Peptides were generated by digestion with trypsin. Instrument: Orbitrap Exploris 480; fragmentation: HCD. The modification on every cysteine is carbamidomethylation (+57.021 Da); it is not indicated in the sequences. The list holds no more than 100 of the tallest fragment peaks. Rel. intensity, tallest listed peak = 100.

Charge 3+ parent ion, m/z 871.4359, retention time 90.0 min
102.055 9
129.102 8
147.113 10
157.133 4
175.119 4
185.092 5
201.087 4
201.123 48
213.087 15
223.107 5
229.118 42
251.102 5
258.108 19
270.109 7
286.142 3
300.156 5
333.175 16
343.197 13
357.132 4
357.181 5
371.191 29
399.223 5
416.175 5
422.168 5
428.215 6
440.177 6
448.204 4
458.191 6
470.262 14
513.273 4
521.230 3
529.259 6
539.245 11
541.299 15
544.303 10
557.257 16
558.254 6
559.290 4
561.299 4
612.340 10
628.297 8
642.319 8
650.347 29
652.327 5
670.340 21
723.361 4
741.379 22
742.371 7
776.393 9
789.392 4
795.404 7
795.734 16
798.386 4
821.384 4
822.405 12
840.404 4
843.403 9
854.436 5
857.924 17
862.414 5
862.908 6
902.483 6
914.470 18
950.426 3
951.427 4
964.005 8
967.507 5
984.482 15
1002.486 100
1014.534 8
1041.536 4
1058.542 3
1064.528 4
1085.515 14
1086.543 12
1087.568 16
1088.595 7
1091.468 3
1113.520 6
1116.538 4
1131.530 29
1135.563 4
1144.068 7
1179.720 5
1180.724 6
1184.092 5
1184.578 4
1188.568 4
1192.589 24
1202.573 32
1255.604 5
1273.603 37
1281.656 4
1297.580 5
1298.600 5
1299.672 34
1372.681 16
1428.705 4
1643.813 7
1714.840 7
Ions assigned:
| m/z | ion |
|---|---|
| 147.113 | y1 +K |
| 333.175 | y3 +GE |
| 448.204 | y4 +D |
| 561.299 | y5 +L |
| 789.392 | y7 +EV |
| 902.483 | y8 +L |
| 544.303 | y10^2+ +GK |
| 1299.672 | y12 +PN(+0.98) |
| 650.347 | y12^2+ |
| 1428.705 | y13 +E |
| 1643.813 | y16 +GSA |
| 822.405 | y16^2+ |
| 1714.840 | y17 +A |
| 857.924 | y17^2+ |
| 914.470 | y18^2+ +I |
| 964.005 | y19^2+ +V |
| 1014.534 | y20^2+ +T |
| 1086.543 | y22^2+ +GS |
| 1144.068 | y23^2+ +D |
| 1192.589 | y24^2+ +P |
| 229.118 | b2 +VE |
| 1184.578 | b13 |
| 129.102 | y1-18 |
| 1281.656 | y12-18 |
| 741.379 | y14-18^2+ |
| 1135.563 | y23-17^2+ |
| 1184.092 | y24-17^2+ |
| 201.123 | a2 |
| 270.109 | int. PDG |
| 286.142 | int. LDG |
| 458.191 | int. PDGST |
| 557.257 | int. PDGSTV |
| 102.055 | Imm-E |
Proposed sequence: VEPDGSTVIAGSAEPN(+0.98)GKLEVLDGEK, 0.95
Theoretical neutral mass: 2611.2865 Da
Matched intensity: 38%
Cleavages seen: 17 of 25
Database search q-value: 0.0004
Observed mass: 2611.286 Da